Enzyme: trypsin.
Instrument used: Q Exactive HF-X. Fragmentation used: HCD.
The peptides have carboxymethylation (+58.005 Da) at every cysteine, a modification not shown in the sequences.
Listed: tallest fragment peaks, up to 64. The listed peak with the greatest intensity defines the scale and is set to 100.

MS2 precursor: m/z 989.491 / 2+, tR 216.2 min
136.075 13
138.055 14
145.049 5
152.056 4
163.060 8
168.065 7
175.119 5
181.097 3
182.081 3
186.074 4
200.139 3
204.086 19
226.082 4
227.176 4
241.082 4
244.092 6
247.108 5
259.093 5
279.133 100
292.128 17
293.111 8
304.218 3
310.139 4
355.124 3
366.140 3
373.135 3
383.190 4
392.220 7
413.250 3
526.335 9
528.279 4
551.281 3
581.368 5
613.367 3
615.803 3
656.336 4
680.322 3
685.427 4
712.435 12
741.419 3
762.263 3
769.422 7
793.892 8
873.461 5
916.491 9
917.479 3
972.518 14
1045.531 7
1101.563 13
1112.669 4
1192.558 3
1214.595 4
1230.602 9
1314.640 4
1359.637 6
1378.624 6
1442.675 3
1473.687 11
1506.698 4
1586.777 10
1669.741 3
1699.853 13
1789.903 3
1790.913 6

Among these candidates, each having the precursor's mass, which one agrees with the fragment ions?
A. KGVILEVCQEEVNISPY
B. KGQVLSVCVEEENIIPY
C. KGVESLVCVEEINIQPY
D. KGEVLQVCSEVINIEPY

B: KGQVLSVCVEEENIIPY. In terms of matched b and y ions, the counts are 3 for A, 18 for B, 3 for C and 5 for D.

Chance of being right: 0.99
Matched peaks: 182.081 y1 +Y | 279.133 y2 +P | 392.220 y3 +I | 413.250 b4 | 526.335 b5 +L | 613.367 b6 +S | 712.435 b7 +V | 972.518 b9 +CV | 1101.563 b10 +E | 551.281 b10^2 | 1230.602 b11 +E | 615.803 b11^2 | 1359.637 b12 +E | 680.322 b12^2 | 1473.687 b13 +N | 1586.777 b14 +I | 793.892 b14^2 | 1699.853 b15 +I | 226.082 EN-H2O internal | 227.176 II internal | 241.082 EE-H2O internal | 244.092 EN internal | 259.093 EE internal | 355.124 EEN-H2O internal | 373.135 EEN internal | 136.075 immonium Y